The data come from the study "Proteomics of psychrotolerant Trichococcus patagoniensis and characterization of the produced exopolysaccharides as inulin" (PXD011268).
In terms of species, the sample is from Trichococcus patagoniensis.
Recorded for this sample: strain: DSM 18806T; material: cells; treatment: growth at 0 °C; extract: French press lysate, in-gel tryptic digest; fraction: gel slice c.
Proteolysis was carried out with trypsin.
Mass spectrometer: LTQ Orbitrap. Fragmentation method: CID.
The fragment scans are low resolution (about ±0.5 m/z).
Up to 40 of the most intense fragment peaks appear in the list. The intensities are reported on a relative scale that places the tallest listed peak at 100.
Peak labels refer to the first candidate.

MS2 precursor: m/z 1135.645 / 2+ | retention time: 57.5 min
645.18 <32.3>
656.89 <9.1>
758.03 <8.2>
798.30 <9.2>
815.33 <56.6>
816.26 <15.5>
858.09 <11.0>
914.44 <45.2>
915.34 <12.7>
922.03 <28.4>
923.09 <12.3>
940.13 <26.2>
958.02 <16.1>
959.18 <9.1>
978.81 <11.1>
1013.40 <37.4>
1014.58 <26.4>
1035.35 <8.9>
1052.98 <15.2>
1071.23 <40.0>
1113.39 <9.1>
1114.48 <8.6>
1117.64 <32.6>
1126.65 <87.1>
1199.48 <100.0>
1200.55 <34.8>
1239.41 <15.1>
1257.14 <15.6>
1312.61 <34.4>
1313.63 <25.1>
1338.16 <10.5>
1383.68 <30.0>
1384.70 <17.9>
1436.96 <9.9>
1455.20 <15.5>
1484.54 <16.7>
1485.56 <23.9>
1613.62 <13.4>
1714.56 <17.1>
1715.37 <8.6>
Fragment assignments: 645.18 y5+ | 656.89 y12++ or b6+ | 758.03 y6+ or a7+ | 798.30 y7-NH3+ or y15-H2O++ | 815.33 y7+ | 816.26 y7+ 13C | 858.09 y16++ | 914.44 y8+ | 915.34 y8+ 13C | 940.13 b9-H2O+ | 958.02 b9+ | 959.18 b9+ 13C | 978.81 y18++ | 1013.40 y9+ | 1071.23 b10+ or y20++ | 1126.65 prec-H2O++ | 1199.48 y11+ | 1200.55 y11+ 13C | 1239.41 b12-H2O+ | 1312.61 y12+ | 1313.63 y12+ 13C | 1383.68 y13+ | 1384.70 y13+ 13C | 1484.54 y14+ | 1613.62 y15+ | 1714.56 y16+ | 1715.37 y16+ 13C
Top hit: ELAELTETALGEVVGILTQKR, probability 0.99
Modified residues: none | Calculated mass: 2269.2529 Da | Intensity explained: 77% | Backbone bonds with an ion: 11 of 20 | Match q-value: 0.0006 | Source protein: GTPase HflX (hflX, A0A2T5IKH8) | Residues: 28-48 | Taxon: Trichococcus patagoniensis | Observed mass: 2269.275 Da | Order not shown by the fragments: E1-A3, E4-L5, G11-E12, G15-I16, L17-R21